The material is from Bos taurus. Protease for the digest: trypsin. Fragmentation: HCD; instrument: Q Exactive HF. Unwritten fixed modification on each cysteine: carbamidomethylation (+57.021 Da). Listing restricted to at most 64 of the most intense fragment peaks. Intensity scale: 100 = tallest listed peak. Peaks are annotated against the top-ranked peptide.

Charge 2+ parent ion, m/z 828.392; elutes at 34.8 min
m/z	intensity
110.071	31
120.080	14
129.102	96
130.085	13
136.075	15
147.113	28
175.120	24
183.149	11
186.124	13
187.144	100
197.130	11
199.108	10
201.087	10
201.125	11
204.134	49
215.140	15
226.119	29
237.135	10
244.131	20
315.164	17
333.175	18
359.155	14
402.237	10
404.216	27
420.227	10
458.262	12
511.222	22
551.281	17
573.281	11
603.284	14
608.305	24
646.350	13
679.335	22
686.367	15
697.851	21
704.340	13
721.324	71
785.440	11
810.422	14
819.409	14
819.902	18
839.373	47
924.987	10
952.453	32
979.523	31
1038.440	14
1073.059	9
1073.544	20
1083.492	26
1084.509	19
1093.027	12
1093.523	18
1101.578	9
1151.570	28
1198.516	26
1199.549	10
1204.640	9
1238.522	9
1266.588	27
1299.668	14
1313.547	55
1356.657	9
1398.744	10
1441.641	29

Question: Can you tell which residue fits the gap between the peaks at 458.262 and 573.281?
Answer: The difference is 115.019, which corresponds to aspartate (D), residue mass 115.027.

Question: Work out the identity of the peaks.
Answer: y1 +K = 147.113 | y2 +G = 204.134 | y3 +E = 333.175 | y4 +A = 404.216 | y5 +F = 551.281 | y6 +G = 608.305 | y7 +A = 679.335 | y8 +C = 839.373 | y9 +L = 952.453 | y10 +M = 1083.492 | y11 +D = 1198.516 | y12 +D = 1313.547 | y13 +K = 1441.641 | y13++ = 721.324 | b2 +TI = 215.140 | b4 +KD = 458.262 | b5 +D = 573.281 | b6 +M = 704.340 | y1-H2O = 129.102 | y1-NH3 = 130.085 | y2-H2O = 186.124 | y3-H2O = 315.164 | b2-H2O = 197.130 | a2 = 187.144 | int AE = 201.087 | int KD = 244.131 | int KDD = 359.155 | F immonium = 120.080

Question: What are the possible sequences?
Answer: TIKDDMLCAGFAEGK (0.99)

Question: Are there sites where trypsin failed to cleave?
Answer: 1 missed: after K3.

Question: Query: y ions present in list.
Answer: y1, y2, y3, y4, y5, y6, y7, y8, y9, y10, y11, y12 and y13.